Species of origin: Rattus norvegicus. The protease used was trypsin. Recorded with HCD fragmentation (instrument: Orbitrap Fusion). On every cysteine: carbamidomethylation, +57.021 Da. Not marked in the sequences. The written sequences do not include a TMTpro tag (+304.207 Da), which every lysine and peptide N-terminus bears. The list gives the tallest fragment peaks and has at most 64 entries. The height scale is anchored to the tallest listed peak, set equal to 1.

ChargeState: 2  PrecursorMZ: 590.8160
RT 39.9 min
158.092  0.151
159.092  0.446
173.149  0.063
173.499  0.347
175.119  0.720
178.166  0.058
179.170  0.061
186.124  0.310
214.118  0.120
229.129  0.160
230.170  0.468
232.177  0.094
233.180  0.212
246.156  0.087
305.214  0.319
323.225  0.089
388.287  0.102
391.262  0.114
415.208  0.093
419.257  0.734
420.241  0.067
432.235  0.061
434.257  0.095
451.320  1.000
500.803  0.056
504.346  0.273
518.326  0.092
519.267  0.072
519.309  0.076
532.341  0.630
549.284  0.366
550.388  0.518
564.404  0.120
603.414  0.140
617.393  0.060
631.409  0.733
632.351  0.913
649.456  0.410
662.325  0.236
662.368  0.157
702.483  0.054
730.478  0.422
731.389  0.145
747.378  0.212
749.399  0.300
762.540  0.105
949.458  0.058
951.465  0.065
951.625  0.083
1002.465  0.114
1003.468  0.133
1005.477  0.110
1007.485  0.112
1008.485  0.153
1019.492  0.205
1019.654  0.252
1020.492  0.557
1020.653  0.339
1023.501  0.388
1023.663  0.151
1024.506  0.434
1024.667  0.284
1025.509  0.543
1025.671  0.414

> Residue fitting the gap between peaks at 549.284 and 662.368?
The gap comes to 113.084. The residue that fits is leucine or isoleucine (L/I), residue mass 113.084.

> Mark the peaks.
175.12: y1 | 246.16: y2 | 432.24: y3 | 519.27: y4 | 632.35: y5 | 747.38: y6 | 434.26: b1 | 549.28: b2 | 662.37: b3 | 749.40: b4 | 158.09: y1-NH3 | 229.13: y2-NH3 | 415.21: y3-NH3 | 731.39: b4-H2O | 159.09: Imm-W | 305.21: intact tag

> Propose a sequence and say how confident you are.
  EDLSWAR (0.99)